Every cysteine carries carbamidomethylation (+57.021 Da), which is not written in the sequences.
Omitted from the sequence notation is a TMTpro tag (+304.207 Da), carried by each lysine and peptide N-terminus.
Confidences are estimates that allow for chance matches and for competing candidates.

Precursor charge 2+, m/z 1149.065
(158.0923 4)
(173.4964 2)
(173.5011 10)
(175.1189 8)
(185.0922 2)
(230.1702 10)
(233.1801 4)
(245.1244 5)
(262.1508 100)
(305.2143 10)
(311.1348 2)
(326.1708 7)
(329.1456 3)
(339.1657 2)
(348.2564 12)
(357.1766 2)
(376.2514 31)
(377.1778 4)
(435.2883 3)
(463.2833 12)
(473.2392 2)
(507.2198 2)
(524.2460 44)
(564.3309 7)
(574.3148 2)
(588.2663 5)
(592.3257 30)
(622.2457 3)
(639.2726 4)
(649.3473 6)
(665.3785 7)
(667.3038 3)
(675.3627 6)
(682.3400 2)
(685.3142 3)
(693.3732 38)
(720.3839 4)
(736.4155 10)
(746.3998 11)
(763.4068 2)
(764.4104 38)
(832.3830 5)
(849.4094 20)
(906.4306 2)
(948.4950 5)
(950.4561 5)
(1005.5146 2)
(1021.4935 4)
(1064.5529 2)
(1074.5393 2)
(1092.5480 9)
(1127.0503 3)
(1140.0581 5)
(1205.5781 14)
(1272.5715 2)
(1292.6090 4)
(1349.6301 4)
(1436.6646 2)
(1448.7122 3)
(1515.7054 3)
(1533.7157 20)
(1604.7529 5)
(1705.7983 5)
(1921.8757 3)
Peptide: ASETAPSGSPSATPLDFDSR (0.99)
Modified residues: only the fixed ones
Matched intensity: 91%
Cleavages seen: 17 of 19
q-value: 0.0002
Residues the ladder does not order: P10-S11, P14-L15
Annotation: y1-NH3 158.0923, y1 175.1189, int PS 185.0922, y2-NH3 245.1244, y2 262.1508, whole tag 305.2143, int PLD 326.1708, int PSGS 329.1456, a1 348.2564, int TAPS 357.1766, b1 376.2514, y3 377.1778, a2 435.2883, b2 463.2833, int PLDF 473.2392, y4-NH3 507.2198, y4 524.2460, a3 564.3309, b3-H2O 574.3148, int PLDFD 588.2663, b3 592.3257, y5-NH3 622.2457, y5 639.2726, a4 665.3785, b4-H2O 675.3627, b4 693.3732, a5 736.4155, b5-H2O 746.3998, b5 764.4104, y7-NH3 832.3830, y7 849.4094, b7 948.4950, y8 950.4561, b8 1005.5146, y9 1021.4935, a9 1064.5529, b9-H2O 1074.5393, b9 1092.5480, prec-H2O 2+ 1140.0581, y11 1205.5781, y12 1292.6090, y13 1349.6301, y14 1436.6646, b13 1448.7122, y15-H2O 1515.7054, y15 1533.7157, y16 1604.7529, y17 1705.7983, y19 1921.8757

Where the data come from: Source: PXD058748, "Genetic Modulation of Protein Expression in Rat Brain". The specimen is from Rattus norvegicus. Sample conditions: material: whole brain. Enzyme used for proteolysis: trypsin. Which instrument and fragmentation? Orbitrap Fusion and HCD.